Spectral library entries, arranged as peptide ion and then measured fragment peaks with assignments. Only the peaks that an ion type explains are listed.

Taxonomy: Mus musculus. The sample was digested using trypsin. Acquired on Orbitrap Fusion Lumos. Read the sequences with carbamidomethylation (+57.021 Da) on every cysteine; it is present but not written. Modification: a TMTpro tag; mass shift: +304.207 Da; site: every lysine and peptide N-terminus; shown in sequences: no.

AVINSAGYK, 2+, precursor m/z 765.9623
305.216 100 whole tag
376.249 91 b1+
451.322 89 y1+
475.320 93 b2+
588.407 39 b3+
671.409 41 y3+
702.455 23 b4+
742.449 28 y4+
860.526 19 b6+
943.519 21 y6+
1056.582 17 y7+
Reliability: 99%

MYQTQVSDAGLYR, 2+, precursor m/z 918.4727
136.077 12 imm. Y
175.120 22 y1+
284.124 9 internal-VSD-H2O
302.137 9 internal-VSD
305.216 15 whole tag
321.157 10 y2-NH3+
436.255 20 b1+
579.327 100 y5+
599.316 11 b2+
727.377 16 b3+
828.437 8 b4+
956.483 11 b5+
1109.554 12 y10+
Reliability: 99%

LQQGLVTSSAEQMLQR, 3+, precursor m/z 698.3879
101.071 19 imm. Q
102.055 5 imm. E
158.093 5 y1-NH3+
173.129 5 internal-VT-CO
175.120 27 y1+
186.088 6 internal-QG
201.124 8 internal-VT
240.099 8 internal-EQ-H2O
258.109 5 internal-EQ
286.151 6 y2-NH3+
303.177 9 y2+
305.216 14 whole tag
329.146 5 internal-AEQ
390.306 7 a1+
399.236 4 y3-NH3+
416.262 10 y3+
418.301 35 b1+
546.359 39 b2+
658.330 5 y5-NH3+
674.419 16 b3+
675.360 19 y5+
714.410 5 b4-NH3+
731.440 100 b4+
804.407 21 y6+
816.531 14 a5+
827.495 4 b5-NH3+
844.525 46 b5+
875.443 19 y7+
943.597 9 b6+
962.477 23 y8+
1049.510 29 y9+
1150.557 41 y10+
1249.623 14 y11+
Reliability: 99%